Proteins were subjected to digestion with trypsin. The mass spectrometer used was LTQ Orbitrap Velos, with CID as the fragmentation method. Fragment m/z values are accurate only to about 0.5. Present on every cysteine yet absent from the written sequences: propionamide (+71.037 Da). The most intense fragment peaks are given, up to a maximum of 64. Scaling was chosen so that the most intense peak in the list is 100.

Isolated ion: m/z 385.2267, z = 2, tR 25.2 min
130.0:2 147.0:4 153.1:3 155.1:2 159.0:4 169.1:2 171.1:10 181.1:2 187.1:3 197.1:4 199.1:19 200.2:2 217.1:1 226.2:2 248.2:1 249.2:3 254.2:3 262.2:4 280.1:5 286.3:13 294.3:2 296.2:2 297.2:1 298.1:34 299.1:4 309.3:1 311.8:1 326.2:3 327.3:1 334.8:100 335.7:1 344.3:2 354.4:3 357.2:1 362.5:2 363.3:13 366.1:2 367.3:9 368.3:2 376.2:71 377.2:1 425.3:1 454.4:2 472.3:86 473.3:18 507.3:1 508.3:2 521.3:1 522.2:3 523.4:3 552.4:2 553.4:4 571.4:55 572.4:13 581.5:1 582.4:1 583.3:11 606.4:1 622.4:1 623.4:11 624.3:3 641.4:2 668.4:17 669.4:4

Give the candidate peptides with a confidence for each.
{"TPVPLDK": "secure"}

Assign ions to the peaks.
y1-NH3 130.0 | y1 147.0 | a2 171.1 | b2-H2O 181.1 | b2 199.1 | y2 262.2 | b3-H2O 280.1 | y5²⁺ 286.3 | b3 298.1 | y6²⁺ 334.8 | a4 367.3 | precursor-H2O²⁺ 376.2 | y4-H2O 454.4 | y4 472.3 | y4+i 473.3 | y5-H2O 553.4 | y5 571.4 | y5+i 572.4 | b6 623.4 | b6+i 624.3 | y6 668.4 | y6+i 669.4

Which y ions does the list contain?
y1, y2, y4, y5 and y6.

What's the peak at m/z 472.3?
m/z 472.3 is labelled y4, which refers to the last 4 residues (PLDK), charge 1+.